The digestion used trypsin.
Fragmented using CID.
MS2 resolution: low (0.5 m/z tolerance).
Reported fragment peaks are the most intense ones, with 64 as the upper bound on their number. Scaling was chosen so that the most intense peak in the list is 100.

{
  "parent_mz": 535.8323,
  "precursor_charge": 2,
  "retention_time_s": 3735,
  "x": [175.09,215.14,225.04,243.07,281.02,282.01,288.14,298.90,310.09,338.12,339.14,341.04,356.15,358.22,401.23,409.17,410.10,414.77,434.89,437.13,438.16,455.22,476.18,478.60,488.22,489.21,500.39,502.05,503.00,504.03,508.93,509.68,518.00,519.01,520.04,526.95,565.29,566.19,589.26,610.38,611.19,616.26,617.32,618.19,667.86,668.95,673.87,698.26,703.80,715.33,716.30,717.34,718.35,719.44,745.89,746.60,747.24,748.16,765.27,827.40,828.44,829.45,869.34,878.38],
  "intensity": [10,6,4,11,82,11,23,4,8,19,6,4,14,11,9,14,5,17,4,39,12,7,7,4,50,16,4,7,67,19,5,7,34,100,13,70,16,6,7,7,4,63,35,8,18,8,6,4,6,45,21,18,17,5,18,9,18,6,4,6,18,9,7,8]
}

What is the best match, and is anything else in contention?
1. ELIVQSLLR 99%

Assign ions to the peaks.
y1 = 175.09 | a2 = 215.14 | b2-H2O = 225.04 | b2 = 243.07 | y2 = 288.14 | b3-H2O = 338.12 | b3 = 356.15 | y6 2+ = 358.22 | y3 = 401.23 | y7 2+ = 414.77 | b4-H2O = 437.13 | b4-H2O M+1 = 438.16 | b4 = 455.22 | y4 = 488.22 | y4 M+1 = 489.21 | p-H2O 2+ = 526.95 | b5-H2O = 565.29 | y5 = 616.26 | y6-NH3 = 698.26 | y6 = 715.33 | y6 M+1 = 716.30 | b7-H2O = 765.27 | y7 = 828.44 | y7 M+1 = 829.45 | b8-H2O = 878.38

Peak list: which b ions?
b2, b3 and b4.

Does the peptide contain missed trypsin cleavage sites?
No, none.

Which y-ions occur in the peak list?
y1, y2, y3, y4, y5, y6 and y7.

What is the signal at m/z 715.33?
m/z 715.33 is labelled y6, which refers to the last 6 residues (VQSLLR), charge 1+.